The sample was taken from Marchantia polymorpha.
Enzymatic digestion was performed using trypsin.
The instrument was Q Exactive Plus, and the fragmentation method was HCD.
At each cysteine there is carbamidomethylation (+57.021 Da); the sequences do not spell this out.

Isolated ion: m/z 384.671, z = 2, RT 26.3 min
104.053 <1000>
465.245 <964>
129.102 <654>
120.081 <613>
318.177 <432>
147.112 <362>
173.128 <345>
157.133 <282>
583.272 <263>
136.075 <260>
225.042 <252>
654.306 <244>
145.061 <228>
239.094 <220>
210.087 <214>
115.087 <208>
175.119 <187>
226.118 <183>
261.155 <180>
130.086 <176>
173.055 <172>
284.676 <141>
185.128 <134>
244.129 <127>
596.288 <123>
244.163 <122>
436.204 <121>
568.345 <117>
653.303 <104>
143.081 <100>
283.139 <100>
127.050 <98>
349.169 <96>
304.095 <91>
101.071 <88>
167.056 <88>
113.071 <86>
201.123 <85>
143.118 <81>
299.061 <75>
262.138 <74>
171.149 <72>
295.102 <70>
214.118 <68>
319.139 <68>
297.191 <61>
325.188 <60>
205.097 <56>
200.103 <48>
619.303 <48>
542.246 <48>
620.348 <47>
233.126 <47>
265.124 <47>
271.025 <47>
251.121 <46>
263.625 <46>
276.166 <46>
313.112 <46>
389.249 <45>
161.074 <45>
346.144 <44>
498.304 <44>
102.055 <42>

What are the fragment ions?
104.053 [imm(M)], 465.245 [y4], 129.102 [y1-18], 120.081 [imm(F)], 318.177 [y3], 147.112 [y1], 145.061 [a2], 261.155 [y2], 130.086 [y1-17], 173.055 [b2], 244.129 [y2-17], 596.288 [y5], 653.303 [y6], 304.095 [b3], 319.139 [internal FGN], 205.097 [internal FG], 233.126 [y4^2+]

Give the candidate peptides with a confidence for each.
- DGMFGNK: 0.99

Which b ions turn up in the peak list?
b2 and b3.

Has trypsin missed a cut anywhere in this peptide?
No site was missed.

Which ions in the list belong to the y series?
y1, y2, y3, y4, y5 and y6.

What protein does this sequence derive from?
Uncharacterized protein (Mp_1g18680, A0AAF6ARM8), residues 580 to 586 (shared; other genes: 1).